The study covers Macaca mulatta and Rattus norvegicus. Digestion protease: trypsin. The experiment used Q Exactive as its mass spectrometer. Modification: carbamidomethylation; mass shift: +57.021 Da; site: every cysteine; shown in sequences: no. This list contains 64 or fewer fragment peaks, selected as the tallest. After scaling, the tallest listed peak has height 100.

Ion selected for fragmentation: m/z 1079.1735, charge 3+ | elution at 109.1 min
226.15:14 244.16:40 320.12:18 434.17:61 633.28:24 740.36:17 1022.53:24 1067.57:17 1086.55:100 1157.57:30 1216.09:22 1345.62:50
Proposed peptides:
1) DGFNIEEPYEDKPDKTAEAPPSEAM[+15.9949]TLPK - 60%
Neutral mass: 3234.499 Da
Peak assignments: 226.15 [y2-H2O+] | 244.16 [y2+] | 320.12 [b3+] | 434.17 [b4+] | 633.28 [internal PYEDK] | 1086.55 [y10+] | 1157.57 [y11+] | 1216.09 [y22++]